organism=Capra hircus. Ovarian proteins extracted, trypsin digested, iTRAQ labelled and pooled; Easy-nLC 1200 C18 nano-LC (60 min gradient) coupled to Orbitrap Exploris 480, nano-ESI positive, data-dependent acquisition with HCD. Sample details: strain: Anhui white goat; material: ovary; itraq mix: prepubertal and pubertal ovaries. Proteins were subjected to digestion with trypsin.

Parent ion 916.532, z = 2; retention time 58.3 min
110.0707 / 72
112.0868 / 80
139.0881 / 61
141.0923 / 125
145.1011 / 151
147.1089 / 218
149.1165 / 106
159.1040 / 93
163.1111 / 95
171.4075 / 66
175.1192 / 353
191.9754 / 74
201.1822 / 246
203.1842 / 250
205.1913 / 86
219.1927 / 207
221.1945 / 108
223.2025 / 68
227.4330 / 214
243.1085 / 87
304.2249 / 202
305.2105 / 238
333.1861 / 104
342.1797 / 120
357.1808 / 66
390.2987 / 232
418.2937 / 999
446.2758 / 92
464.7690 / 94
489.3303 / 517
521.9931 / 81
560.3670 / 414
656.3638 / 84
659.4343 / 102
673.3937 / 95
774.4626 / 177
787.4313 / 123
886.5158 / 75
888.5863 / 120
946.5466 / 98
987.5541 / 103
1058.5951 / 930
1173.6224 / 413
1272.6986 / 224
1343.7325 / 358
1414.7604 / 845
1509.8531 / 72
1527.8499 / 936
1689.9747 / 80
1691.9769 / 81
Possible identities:
#1 [iTRAQ8plex]-LAAVDATVNQVLASR | very strong
PTMs: an iTRAQ 8-plex tag on the N-terminus
Share of listed intensity explained: 62%
Cleavages seen: 12 of 14
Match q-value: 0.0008
Annotation: {"imm(R-NH3)": 112.0868, "y1": 175.1192, "int NQ": 243.1085, "tag ion": 305.2105, "y3": 333.1861, "a1": 390.2987, "b1": 418.2937, "y4": 446.2758, "b2": 489.3303, "b3": 560.3670, "y6-NH3": 656.3638, "b4": 659.4343, "y6": 673.3937, "b5": 774.4626, "y7": 787.4313, "y8": 886.5158, "b7": 946.5466, "y9": 987.5541, "y10": 1058.5951, "y11": 1173.6224, "y12": 1272.6986, "y13": 1343.7325, "y14": 1414.7604}